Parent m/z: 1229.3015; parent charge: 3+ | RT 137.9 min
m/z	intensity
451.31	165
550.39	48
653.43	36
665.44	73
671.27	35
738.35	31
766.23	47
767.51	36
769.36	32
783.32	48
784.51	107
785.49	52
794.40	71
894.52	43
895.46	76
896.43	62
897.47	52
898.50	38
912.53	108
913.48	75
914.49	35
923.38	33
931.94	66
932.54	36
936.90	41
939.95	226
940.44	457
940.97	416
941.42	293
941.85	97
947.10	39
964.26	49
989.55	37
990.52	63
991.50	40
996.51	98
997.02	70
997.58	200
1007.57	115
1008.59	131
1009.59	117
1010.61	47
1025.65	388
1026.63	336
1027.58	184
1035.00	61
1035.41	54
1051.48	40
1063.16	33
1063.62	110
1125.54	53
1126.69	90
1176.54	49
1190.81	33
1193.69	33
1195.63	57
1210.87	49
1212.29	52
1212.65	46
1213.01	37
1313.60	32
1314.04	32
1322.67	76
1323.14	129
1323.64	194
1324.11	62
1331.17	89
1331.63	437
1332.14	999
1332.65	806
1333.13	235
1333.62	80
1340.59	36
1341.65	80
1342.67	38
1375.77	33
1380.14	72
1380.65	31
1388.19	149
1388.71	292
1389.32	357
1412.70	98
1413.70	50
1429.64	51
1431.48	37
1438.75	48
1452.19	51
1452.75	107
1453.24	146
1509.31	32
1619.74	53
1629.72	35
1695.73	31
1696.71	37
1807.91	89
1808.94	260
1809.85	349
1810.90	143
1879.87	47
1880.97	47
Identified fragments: y1 (451.31), y2 (550.39), b6-H2O (653.43), y3 (665.44), b7-NH3 (767.51), b7 (784.51), b7+i (785.49), y4 (794.40), b8-H2O (894.52), b8 (912.53), b8+i (913.48), y14^2 (940.44), y6 (996.51), a9 (997.58), b9-H2O (1007.57), b9-NH3 or b18-H2O^2 (1008.59), b9 (1025.65), y9-NH3 (1323.64), y21^2 (1331.63), y9 (1340.59), y22^2 (1388.19), b16 (1807.91)
Peptide: STLQQLLQLPQGEEEIPEQIANTETTEDVK(tmtpro)
Conf.: 90%
Mods: a TMTpro tag on K30
Chemical formula: C152[13C]7H262N38[15N]2O59
Calculated monoisotopic mass: 3684.8906 Da
Error: -2.2 ppm
Matched intensity: 27%
Cleavages seen: 10 of 29
Protein: Condensin complex subunit 1 (NCAPD2, Q15021)
Protein's organism: Homo sapiens
Neutral mass: 3684.883 Da

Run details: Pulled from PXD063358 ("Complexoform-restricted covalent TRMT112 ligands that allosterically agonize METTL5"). Source organism: Homo sapiens. Ramos cells treated with competitors (50 µM, 3 h) then alkyne probes (10 µM, 1 h); lysate click-conjugated to biotin-azide, streptavidin-enriched, on-bead trypsin digest, TMT labelled, fractionated; C18 nanoLC, Orbitrap MS3-based TMT quantification. Recorded for this sample: strain: Ramos; material: cells; extract: streptavidin enrichment of probe-labelled proteins (protein-directed ABPP); method: TMT multiplex, MS3, Orbitrap; multiplexed conditions: DMSO or competitors FWG-1A, FWG-1B, FWG-2A, FWG-2B (50 µM, 3 h) followed by alkyne probes FWG-3A, FWG-3B, FWG-4A, FWG-4B (10 µM, 1 h); fraction: 05. The proteins underwent trypsin digestion. The experiment used CID for fragmentation. Expect fragment mass errors of up to 0.5 m/z.